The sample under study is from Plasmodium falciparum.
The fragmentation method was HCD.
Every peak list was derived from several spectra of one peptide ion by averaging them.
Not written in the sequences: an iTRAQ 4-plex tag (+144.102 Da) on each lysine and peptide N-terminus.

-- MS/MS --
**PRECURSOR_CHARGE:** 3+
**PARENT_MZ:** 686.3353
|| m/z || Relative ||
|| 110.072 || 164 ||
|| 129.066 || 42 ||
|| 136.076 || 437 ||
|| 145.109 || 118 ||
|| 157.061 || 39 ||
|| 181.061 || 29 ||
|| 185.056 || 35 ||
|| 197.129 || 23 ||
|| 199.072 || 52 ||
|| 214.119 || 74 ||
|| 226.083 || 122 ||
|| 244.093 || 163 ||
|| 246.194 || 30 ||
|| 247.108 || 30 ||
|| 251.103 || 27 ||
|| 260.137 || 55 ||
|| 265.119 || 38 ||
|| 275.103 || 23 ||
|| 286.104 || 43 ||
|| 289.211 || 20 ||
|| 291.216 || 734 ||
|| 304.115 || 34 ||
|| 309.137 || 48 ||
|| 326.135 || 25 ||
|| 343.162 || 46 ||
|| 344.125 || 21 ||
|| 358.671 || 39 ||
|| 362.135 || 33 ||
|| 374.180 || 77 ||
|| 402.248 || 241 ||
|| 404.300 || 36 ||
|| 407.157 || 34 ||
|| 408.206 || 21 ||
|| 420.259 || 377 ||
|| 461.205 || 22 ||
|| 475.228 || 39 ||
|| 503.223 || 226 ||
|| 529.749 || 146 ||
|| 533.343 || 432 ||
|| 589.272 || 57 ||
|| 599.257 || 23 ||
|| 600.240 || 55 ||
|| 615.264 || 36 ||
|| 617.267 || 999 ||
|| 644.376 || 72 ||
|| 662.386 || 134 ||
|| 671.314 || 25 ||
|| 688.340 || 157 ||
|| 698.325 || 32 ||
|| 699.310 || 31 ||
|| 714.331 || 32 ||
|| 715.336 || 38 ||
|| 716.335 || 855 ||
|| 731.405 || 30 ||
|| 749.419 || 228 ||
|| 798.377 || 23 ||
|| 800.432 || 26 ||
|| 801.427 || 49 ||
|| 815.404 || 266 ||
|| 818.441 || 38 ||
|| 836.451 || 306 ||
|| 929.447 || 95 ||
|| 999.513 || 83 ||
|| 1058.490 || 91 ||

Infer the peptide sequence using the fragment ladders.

The 3+ precursor at m/z 686.3353 corresponds to a neutral mass of 2055.984 Da.

The y series is read from the C-terminus and starts from water plus a proton (19.018):
y1 291.216: +272.198 = K(+144.10)
y2 420.259: +129.043 = E
y3 533.343: +113.084 = L/I
y4 662.386: +129.043 = E
y5 749.419: +87.033 = S
y6 836.451: +87.032 = S
y7 999.513: +163.062 = Y
Mass difference, last y ion to MH+: 1057.48 = an unassigned stretch

The b-ion series, read from the N-terminus, with a start of 1.007 (one proton):
b1 260.137: +259.130 = D with the terminal +144.10
b2 374.180: +114.043 = N
b3 503.223: +129.043 = E
b4 617.267: +114.044 = N
b5 716.335: +99.068 = V
b6 815.404: +99.069 = V
b7 929.447: +114.043 = N
b8 1058.490: +129.043 = E

The peptide that matches is DNENVVNEYSSELEK, with a calculated mass of 2055.984 Da. Note that the steps do not separate L from I.

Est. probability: 99%
Marked peaks:
* 617.267 = b4
* 716.335 = b5
* 291.216 = y1
* 136.076 = immonium Y
* 533.343 = y3
* 420.259 = y2
* 836.451 = y6
* 815.404 = b6
* 402.248 = y2-H2O
* 749.419 = y5
* 503.223 = b3
* 244.093 = internal NE
* 688.340 = a5
* 662.386 = y4
* 226.083 = internal NE-H2O
* 145.109 = cleaved tag
* 929.447 = b7
* 1058.490 = b8
* 999.513 = y7
* 374.180 = b2
* 214.119 = internal NV
* 644.376 = y4-H2O
* 589.272 = a4
* 600.240 = b4-NH3
* 260.137 = b1
* 343.162 = internal ENV
* 286.104 = internal SSE-H2O
* 475.228 = a3
* 818.441 = y6-H2O
* 304.115 = internal SSE
* 407.157 = internal NEY
* 698.325 = b5-H2O
* 699.310 = b5-NH3
* 731.405 = y5-H2O
* 251.103 = internal YS
* 599.257 = b4-H2O
* 798.377 = b6-NH3